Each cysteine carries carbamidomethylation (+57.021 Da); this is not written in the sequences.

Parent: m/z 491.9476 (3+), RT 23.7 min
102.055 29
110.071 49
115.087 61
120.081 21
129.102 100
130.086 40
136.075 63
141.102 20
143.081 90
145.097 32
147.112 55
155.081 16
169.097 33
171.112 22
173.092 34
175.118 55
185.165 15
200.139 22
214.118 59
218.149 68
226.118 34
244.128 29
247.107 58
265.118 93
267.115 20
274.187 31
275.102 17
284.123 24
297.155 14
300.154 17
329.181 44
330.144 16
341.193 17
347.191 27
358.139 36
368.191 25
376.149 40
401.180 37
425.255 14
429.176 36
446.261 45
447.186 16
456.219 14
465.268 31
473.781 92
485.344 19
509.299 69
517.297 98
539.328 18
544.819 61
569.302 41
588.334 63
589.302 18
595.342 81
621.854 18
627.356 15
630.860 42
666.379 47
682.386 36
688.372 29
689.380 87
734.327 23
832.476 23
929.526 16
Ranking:
1) AAAATAAPPGRPPAVR	0.99
PTMs: none; Molecular formula: C64H108N22O18; Explained intensity: 36%; Backbone bonds with an ion: 10 of 15; Protein's organism: Sparus aurata; Neutral mass: 1472.821 Da; Order taken from the database: P9-R11, P12-A14
Identified fragments: a2 = 115.087, b2 = 143.081, y1 = 175.118, b3 = 214.118, internal AAT-H2O = 226.118, internal AAT = 244.128, y2 = 274.187, b5-H2O = 368.191, y8²⁺ = 425.255, y9-NH3²⁺ = 465.268, y9²⁺ = 473.781, y10²⁺ = 509.299, y5 = 539.328, y11²⁺ = 544.819, y12²⁺ = 595.342, y13-H2O²⁺ = 621.854, y13²⁺ = 630.860, y14²⁺ = 666.379, y8-NH3 = 832.476, y9-NH3 = 929.526
Likely interfering peptide: DSVIIDGHK (2+, m/z 492.26): y1 = 147.112, y3 = 341.193, y4 = 456.219, y5 = 569.302, y6 = 682.386

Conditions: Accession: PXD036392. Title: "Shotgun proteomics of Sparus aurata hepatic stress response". organism=Sparus aurata. Conditions of this sample: material: liver; trial: overcrowding; time: 54 days. Digestion enzyme: trypsin. Instrument for these spectra: Q Exactive.